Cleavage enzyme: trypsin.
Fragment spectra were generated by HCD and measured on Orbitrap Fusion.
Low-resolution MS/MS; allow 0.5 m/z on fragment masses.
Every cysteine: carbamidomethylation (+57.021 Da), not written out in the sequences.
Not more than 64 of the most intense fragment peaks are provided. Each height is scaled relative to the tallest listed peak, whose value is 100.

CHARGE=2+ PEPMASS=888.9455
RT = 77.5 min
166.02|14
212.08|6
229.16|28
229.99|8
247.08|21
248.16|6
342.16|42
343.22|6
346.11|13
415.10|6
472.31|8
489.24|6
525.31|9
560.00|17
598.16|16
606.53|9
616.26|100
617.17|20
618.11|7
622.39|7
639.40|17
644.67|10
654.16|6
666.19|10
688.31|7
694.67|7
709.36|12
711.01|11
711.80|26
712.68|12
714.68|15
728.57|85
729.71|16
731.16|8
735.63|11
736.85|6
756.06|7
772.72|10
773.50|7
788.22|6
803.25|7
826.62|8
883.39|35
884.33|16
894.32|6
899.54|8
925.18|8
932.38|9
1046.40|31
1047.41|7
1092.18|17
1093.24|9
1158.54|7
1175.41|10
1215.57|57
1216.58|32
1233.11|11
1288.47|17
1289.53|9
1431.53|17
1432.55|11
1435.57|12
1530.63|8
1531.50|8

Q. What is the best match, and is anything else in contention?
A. NNLFLEYPAVPQDEK, 99%

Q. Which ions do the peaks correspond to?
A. 616.26 -> y5 | 883.39 -> y8 | 1046.40 -> y9 | 1175.41 -> y10 | 1288.47 -> y11 | 644.67 -> y11^2+ | 1435.57 -> y12 | 229.16 -> b2 | 342.16 -> b3 | 489.24 -> b4 | 731.16 -> b6 | 894.32 -> b7 | 598.16 -> y5-18 | 1158.54 -> y10-17 | 709.36 -> y12-18^2+ | 1530.63 -> y13-18 | 212.08 -> b2-17 | 472.31 -> b4-17 | 617.17 -> y5 13C | 884.33 -> y8 13C | 1047.41 -> y9 13C | 1289.53 -> y11 13C

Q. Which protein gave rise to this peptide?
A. TldD/PmbA family protein (HMPREF0389_01308, D6GT70), residues 102 to 116.

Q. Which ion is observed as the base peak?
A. m/z 616.26 represents y5, namely the last 5 residues (PQDEK), charge 1+.

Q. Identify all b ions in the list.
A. b2, b3, b4, b6 and b7.

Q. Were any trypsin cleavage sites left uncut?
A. Count: 0.